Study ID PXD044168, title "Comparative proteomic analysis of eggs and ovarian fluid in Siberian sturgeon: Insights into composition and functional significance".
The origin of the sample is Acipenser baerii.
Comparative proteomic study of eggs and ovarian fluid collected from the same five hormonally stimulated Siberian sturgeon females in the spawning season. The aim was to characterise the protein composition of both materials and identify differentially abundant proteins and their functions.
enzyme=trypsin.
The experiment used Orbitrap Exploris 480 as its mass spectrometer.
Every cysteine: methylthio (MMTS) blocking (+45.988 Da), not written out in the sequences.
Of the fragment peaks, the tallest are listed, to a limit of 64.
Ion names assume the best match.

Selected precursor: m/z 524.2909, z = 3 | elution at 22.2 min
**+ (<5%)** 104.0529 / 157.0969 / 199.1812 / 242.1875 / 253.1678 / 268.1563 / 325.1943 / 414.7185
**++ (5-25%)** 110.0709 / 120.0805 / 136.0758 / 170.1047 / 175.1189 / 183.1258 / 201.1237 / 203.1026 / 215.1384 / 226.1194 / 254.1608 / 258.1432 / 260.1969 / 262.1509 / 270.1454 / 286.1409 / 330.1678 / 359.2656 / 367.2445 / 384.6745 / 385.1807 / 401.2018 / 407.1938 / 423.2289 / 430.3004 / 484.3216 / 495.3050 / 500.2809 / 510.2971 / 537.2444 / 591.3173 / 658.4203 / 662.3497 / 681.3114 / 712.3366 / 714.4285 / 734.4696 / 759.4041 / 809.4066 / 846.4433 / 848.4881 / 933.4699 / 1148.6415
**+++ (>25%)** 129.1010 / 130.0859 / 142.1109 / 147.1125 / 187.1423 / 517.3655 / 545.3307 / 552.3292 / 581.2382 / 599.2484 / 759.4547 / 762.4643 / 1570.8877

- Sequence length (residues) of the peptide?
  Length: 13 residues.

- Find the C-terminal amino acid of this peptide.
  Lysine, written K.

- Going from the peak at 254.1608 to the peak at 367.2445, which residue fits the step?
  The gap is 113.0837, which matches leucine or isoleucine (L/I), residue mass 113.0841.

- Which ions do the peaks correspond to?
    147.1125 y1
  423.2289 y3
  681.3114 y5
  809.4066 y6
  254.1608 b2
  367.2445 b3
  495.3050 b4
  552.3292 b5
  325.1943 b6^2
  762.4643 b7
  510.2971 b9^2
  1148.6415 b10
  129.1010 y1-H2O
  130.0859 y1-NH3
  258.1432 y2-H2O
  175.1189 b3-H2O^2
  268.1563 b5-NH3^2
  734.4696 a7
  120.0805 F immonium

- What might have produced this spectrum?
  RPLQGPLKEEFEK
Assignment confidence: 0.99
Not ruled out: none in contention

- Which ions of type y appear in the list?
  y1, y3, y5 and y6.

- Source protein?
  Clusterin (EOD39_6311, A0A444UAK6, Acipenser ruthenus), residues 367 to 379 (not unique: other genes encoding it, 2).

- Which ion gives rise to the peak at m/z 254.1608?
  The signal at m/z 254.1608 is annotated b2: the first 2 residues (RP), charge 1+.